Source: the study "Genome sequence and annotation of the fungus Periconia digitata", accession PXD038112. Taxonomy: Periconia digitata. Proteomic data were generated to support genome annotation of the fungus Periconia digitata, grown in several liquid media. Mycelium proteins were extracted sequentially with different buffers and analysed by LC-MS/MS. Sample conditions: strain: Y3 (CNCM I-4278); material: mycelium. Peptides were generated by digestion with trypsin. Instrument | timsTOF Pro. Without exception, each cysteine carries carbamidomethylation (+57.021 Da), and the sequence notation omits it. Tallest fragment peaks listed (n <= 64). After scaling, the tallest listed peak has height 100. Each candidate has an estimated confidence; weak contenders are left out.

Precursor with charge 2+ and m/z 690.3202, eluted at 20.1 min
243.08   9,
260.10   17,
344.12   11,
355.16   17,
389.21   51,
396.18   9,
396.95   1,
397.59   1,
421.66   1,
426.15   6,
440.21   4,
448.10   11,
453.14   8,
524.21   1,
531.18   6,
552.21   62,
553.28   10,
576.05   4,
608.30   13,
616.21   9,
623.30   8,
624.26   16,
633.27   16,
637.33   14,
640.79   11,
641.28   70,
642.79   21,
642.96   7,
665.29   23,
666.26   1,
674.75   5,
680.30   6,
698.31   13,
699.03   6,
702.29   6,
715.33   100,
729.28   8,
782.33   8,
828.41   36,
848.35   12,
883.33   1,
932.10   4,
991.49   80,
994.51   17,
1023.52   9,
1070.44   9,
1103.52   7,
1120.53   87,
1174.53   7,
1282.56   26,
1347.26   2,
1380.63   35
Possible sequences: {"VCEYLYYNQK": "99%"}
Formula: C63H90N14O19S
Error: +2.3 ppm
Share of listed intensity explained: 54%
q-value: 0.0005
From protein: Elongin-C (PDIGIT_LOCUS679, A0A9W4U3F5)
Residues: 64-73
Neutral mass: 1378.626 Da
Order not fixed by the main ion series: N8-K10
Peak annotations:
* 260.10 = b2
* 389.21 = y3
* 440.21 = internal YLY
* 524.21 = a4
* 552.21 = b4
* 640.79 = y9++
* 665.29 = b5
* 698.31 = y5-NH3
* 715.33 = y5
* 828.41 = y6
* 991.49 = y7
* 1103.52 = y8-NH3
* 1120.53 = y8